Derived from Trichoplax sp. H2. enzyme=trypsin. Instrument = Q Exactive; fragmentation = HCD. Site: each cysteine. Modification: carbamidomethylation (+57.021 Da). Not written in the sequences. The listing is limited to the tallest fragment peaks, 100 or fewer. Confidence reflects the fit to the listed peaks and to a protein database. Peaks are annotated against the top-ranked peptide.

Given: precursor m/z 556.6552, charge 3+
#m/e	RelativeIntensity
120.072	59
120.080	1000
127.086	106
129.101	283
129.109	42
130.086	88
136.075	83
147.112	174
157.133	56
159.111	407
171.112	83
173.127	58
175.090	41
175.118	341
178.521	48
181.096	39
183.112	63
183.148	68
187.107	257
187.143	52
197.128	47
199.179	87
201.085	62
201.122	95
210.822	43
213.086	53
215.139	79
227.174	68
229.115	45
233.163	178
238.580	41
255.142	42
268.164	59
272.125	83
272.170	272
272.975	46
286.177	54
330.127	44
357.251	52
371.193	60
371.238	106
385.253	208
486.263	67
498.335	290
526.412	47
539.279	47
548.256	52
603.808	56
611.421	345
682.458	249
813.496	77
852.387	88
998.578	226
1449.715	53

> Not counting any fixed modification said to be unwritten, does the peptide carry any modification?
No modifications to list.

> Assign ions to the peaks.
{"159.111": "a2", "611.421": "y5", "175.118": "y1", "498.335": "y4", "272.170": "y2", "187.107": "b2", "682.458": "y6", "998.578": "y9", "385.253": "y3", "199.179": "internal-LI-CO", "272.125": "internal-AEA", "171.112": "internal-VA", "813.496": "y7", "227.174": "internal-LI", "201.085": "internal-AE", "371.193": "internal-VAEA", "268.164": "b3-H2O", "286.177": "b3", "539.279": "b6-H2O", "255.142": "y2-NH3"}

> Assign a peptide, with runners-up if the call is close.
SVVAEAIGQMALILPR
Confidence: 99%

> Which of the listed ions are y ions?
y1, y2, y3, y4, y5, y6, y7 and y9.

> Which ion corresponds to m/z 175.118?
The ion y1 accounts for m/z 175.118: the last residue (R), charge 1+.

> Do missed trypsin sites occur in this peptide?
No missed cleavages.